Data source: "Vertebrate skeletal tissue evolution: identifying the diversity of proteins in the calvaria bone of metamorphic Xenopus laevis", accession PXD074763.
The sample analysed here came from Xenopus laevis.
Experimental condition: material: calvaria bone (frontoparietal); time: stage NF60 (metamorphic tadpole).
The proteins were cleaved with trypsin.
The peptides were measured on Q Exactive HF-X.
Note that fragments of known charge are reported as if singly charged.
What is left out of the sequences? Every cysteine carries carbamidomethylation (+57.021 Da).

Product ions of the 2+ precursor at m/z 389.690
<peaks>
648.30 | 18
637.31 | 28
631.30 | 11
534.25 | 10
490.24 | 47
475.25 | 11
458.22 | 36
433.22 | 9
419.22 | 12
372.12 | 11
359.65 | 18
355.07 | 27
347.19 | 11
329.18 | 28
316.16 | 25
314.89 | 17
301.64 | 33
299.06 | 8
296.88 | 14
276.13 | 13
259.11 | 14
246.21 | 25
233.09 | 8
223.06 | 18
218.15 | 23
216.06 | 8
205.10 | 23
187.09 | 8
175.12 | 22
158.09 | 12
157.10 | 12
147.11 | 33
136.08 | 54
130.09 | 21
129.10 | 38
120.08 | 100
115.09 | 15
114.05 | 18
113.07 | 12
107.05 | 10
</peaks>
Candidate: FPDGSQK
Est. probability: 0.95
Other possibilities: none in contention
Modifications: none; Formula: C34H51N9O12; Backbone bonds with an ion: 4 of 6; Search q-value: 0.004; Precursor neutral mass: 777.365 Da; Order not shown by the fragments: G4-Q6
Identified fragments: 147.11 -> y1 | 419.22 -> y4 | 534.25 -> y5 | 631.30 -> y6 | 316.16 -> y6²⁺ | 129.10 -> y1-H2O | 130.09 -> y1-NH3 | 120.08 -> immonium F